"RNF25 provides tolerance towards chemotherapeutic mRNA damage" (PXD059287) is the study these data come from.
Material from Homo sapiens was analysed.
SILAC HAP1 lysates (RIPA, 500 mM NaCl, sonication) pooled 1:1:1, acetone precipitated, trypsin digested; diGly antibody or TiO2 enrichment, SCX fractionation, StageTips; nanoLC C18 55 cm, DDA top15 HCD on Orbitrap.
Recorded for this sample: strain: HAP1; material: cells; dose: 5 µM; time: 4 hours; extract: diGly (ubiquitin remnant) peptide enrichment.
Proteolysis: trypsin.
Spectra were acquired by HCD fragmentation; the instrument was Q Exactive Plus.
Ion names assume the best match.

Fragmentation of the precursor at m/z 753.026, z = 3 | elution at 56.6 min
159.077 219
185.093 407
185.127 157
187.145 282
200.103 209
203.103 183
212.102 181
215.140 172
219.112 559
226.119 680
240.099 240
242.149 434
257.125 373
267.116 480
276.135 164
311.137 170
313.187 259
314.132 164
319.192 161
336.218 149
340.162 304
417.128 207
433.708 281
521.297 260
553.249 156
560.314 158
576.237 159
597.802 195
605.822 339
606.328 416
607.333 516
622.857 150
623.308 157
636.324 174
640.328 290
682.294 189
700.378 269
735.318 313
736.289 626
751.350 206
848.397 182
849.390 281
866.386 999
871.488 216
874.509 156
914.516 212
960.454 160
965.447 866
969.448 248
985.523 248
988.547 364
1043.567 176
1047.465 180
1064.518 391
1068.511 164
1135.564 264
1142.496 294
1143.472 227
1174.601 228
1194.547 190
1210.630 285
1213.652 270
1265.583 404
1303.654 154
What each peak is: 866.39 = y8, 965.45 = y9, 736.29 = b6-NH3, 1064.52 = y10, 735.32 = b6-H2O, 849.39 = b7-NH3, 1135.56 = y11, 521.30 = y5, 313.19 = int(QAL), 417.13 = int(DDDA), 751.35 = y7, 682.29 = b5, 848.40 = b7-H2O, 636.32 = y6, 276.14 = b2, 319.19 = y3-NH3, 623.31 = y12-H2O 2+, 336.22 = y3
Sequences that fit: {"QFYDQALQQAVVDDDANNAK[Label:2H(4)]": "99%"}
Modifications: a SILAC label on K20; Molecular formula: C96H141[2H]4N27O36; Calculated monoisotopic mass: 2256.0597 Da; From protein: CD81 antigen (CD81, P60033); Residues: 125-144; Observed mass: 2256.056 Da; Residues the ladder does not order: Q1-F2, Y3-Q5, A6-Q9, A16-N17, N18-K20